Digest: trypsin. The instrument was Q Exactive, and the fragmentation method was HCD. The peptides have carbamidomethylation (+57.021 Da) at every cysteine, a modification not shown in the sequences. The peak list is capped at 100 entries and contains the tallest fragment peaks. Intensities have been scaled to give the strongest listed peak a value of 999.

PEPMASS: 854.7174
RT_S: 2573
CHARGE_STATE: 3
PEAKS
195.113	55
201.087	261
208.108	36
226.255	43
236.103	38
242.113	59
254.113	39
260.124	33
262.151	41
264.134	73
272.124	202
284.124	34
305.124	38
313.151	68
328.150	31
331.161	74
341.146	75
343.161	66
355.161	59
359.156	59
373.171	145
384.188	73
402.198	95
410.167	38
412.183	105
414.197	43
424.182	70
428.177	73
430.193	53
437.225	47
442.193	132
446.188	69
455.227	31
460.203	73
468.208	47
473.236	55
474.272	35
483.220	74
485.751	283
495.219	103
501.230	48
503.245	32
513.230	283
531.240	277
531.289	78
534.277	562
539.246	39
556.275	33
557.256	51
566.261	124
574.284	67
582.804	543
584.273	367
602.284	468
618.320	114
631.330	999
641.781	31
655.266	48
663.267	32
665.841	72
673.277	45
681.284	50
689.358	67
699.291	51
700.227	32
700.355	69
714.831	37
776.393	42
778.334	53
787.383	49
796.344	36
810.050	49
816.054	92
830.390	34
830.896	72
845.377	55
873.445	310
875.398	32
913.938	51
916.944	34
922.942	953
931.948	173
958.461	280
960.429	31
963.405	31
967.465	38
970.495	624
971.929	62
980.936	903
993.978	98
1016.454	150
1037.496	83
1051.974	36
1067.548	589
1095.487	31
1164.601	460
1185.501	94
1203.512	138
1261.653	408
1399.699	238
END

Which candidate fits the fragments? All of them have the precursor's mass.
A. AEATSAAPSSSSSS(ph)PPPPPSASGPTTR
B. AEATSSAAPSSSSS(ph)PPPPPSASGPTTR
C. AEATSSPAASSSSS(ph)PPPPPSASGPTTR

Result: A, AEATSAAPSSSSSS(ph)PPPPPSASGPTTR. Matched b and y ion counts: 28 for A, 24 for B and 24 for C.

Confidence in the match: 0.85
Not ruled out: AEATSAAPSSSS(ph)SSPPPPPSASGPTTR 0.10
Assignments (first sequence): 195.11 int. PP, 201.09 b2, 242.11 int. SGP, 254.11 b3-H2O, 260.12 int. ATS, 272.12 b3, 313.15 int. ASGP, 331.16 int. ATSA, 343.16 int. APSS, 355.16 b4-H2O, 359.16 int. PSSS, 373.17 b4, 437.23 y9^2, 442.19 b5-H2O, 446.19 int. PSSSS, 460.20 b5, 474.27 y4, 485.75 y10^2, 503.25 a6, 513.23 b6-H2O, 531.24 b6, 531.29 y5, 534.28 y11^2, 574.28 a7, 582.80 y12^2, 584.27 b7-H2O, 602.28 b7, 618.32 y6, 631.33 y13^2, 665.84 y14-H3PO4^2, 689.36 y7, 714.83 y14^2, 776.39 y8, 845.38 y17^2, 873.45 y9, 931.95 y20-H3PO4^2, 960.43 b11, 967.47 y21-H3PO4^2, 970.50 y10, 971.93 y20-H2O^2, 980.94 y20^2, 1016.45 y21^2, 1051.97 y22^2, 1067.55 y11, 1095.49 y23^2, 1164.60 y12, 1203.51 b14-H3PO4, 1261.65 y13